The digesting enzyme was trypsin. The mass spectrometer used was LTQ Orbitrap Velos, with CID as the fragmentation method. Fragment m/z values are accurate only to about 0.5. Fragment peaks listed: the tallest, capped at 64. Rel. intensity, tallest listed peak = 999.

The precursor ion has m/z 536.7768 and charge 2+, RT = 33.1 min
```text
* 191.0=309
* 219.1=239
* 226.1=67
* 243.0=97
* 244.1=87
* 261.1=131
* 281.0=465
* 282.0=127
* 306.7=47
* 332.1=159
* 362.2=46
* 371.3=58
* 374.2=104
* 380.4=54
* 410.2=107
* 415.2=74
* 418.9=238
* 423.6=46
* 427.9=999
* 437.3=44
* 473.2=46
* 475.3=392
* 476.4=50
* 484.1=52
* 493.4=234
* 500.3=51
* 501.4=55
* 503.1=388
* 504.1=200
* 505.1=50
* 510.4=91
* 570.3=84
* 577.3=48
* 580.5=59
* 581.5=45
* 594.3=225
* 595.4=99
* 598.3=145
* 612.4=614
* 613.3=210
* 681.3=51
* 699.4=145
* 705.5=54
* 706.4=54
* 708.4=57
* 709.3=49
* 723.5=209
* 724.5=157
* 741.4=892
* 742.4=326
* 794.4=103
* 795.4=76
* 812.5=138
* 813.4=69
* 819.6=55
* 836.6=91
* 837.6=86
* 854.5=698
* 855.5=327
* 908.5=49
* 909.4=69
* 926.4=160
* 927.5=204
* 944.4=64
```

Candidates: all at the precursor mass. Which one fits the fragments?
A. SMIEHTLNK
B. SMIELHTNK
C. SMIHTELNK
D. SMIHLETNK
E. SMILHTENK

Answer: A

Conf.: confident, 99%
Marked peaks:
mz,ion
427.9,y(7)²⁺
741.4,y(6)
854.5,y(7)
612.4,y(5)
475.3,y(4)
855.5,y(7) M+1
742.4,y(6) M+1
191.0,a(2)
219.1,b(2)
418.9,y(7)-H2O²⁺
493.4,y(8)²⁺
594.3,y(5)-H2O
613.3,y(5) M+1
723.5,y(6)-H2O
926.4,b(8)
332.1,b(3)
598.3,b(5)
699.4,b(6)
812.5,b(7)
261.1,y(2)
374.2,y(3)
794.4,b(7)-H2O
595.4,y(5)-H2O M+1
836.6,y(7)-H2O
570.3,a(5)
813.4,b(7) M+1
909.4,b(8)-NH3
371.3,y(6)²⁺
681.3,b(6)-H2O
476.4,y(4) M+1
908.5,b(8)-H2O
306.7,y(5)²⁺